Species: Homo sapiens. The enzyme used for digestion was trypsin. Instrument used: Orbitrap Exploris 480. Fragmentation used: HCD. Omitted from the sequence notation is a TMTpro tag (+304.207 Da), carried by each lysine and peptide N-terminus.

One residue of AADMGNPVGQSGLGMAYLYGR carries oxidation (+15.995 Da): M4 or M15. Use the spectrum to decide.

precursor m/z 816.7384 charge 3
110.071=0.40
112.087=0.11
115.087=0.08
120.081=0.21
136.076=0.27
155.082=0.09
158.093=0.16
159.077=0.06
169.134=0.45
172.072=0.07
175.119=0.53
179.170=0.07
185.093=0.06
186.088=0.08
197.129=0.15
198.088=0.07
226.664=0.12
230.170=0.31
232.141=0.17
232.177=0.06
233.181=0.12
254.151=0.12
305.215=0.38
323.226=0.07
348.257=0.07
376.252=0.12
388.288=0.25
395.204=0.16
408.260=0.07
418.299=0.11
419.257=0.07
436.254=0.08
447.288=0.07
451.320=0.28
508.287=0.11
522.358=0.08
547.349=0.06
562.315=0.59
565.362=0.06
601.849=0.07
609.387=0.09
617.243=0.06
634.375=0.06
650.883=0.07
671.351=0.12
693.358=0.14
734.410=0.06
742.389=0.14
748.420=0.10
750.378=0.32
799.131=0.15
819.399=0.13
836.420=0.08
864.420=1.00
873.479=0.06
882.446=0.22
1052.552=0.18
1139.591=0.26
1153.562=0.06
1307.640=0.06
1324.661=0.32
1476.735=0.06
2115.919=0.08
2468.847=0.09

Judged by b4 at 693.358, b5 at 750.378 and b6 at 864.420, the fit is to M15 and not to M4. The site is M15, and the peptide is written AADMGNPVGQSGLGM(+15.99)AYLYGR.

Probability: 0.99
Peak annotations:
* 175.119 = y1
* 232.141 = y2
* 395.204 = y3
* 508.287 = y4
* 671.351 = y5
* 742.389 = y6
* 376.252 = b1
* 447.288 = b2
* 562.315 = b3
* 693.358 = b4
* 750.378 = b5
* 864.420 = b6
* 158.093 = y1-NH3
* 882.446 = y8-CH4SO
* 1052.552 = y10-CH4SO
* 1139.591 = y11-CH4SO
* 1324.661 = y13-CH4SO
* 348.257 = a1
* 254.151 = int. PVG
* 112.087 = R-NH3 immonium
* 136.076 = Y immonium
* 305.215 = tag ion